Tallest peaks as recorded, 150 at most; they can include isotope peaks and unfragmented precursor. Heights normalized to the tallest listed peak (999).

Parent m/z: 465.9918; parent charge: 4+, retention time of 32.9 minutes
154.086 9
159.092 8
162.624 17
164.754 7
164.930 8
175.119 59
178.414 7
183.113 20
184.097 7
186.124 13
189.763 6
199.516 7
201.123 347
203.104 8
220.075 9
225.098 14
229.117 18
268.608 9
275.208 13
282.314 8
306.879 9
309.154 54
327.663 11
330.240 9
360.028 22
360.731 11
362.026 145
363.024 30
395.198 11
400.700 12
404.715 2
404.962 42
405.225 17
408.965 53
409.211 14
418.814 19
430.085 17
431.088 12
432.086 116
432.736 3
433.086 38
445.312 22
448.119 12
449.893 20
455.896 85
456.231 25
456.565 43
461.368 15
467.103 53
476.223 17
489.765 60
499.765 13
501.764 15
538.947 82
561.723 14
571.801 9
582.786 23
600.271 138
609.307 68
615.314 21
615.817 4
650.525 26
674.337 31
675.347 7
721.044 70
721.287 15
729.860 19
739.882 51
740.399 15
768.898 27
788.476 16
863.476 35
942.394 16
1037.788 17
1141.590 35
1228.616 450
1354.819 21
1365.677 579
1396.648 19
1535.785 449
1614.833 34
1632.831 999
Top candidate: DLPGIHSYNVRPAHER [confident, 99%]
Calculated monoisotopic mass: 1859.9391 Da
Precursor mass error: -0.5 ppm
Intensity explained: 69%
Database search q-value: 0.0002
Order taken from the database: D1-L2, N9-R11, P12-E15
Fragment annotation: 175.119 y1, 201.123 a2, 225.098 int HS, 229.117 b2, 405.225 int PGIH, 408.965 y14++++, 455.896 y11+++, 456.231 y11+++ isotope, 489.765 y8++, 609.307 y5, 674.337 y11-H2O++, 739.882 y12++, 1141.590 y9, 1228.616 y10, 1365.677 y11, 1535.785 y13, 1614.833 y14-H2O, 1632.831 y14

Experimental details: Organism of origin: Carassius carassius. Conditions of this sample: material: brain; extract: phosphopeptides (TiO2 enrichment). Digestion was done with trypsin. The experiment used Q Exactive as its mass spectrometer.